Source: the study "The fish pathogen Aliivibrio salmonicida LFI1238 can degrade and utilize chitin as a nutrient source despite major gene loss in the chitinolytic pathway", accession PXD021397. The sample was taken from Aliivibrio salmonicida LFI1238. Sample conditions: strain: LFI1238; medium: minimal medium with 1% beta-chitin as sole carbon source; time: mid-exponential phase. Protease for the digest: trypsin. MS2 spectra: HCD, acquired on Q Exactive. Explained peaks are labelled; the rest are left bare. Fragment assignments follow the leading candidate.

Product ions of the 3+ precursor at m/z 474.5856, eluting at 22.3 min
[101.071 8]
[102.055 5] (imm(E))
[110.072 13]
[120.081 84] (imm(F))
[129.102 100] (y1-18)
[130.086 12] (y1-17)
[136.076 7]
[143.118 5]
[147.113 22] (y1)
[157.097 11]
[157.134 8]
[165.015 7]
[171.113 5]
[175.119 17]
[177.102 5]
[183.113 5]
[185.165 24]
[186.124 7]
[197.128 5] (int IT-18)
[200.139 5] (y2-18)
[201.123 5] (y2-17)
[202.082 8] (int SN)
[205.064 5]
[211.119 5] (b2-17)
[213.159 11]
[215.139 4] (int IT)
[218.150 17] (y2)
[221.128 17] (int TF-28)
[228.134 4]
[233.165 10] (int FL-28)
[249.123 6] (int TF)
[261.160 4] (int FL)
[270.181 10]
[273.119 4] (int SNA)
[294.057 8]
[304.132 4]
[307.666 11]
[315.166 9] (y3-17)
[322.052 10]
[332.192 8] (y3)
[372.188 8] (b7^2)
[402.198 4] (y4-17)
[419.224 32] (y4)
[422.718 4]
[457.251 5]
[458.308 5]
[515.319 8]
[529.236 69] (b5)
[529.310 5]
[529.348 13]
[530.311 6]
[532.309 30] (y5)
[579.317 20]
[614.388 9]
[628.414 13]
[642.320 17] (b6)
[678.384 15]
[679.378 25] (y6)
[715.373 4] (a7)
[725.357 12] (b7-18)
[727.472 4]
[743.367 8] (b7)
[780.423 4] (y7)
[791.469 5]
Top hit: AREGDITFLSNAK (99%)
Modifications: none; Formula: C61H100N18O21; Error: +2.8 ppm; Matched intensity: 64%; Bond coverage: 8 of 12; Source protein: UDP-3-O-acylglucosamine N-acyltransferase (lpxD, B6EK47); Protein's organism: Aliivibrio salmonicida; Precursor neutral mass: 1420.735 Da; Residues the ladder does not order: A1-D5
Likely interfering peptide: GVIVAM[Oxidation]TLK, charge 2, m/z 474.28; its peaks: 157.10 = b2, 270.18 = b3, 579.32 = y5, 678.38 = y6, 791.47 = y7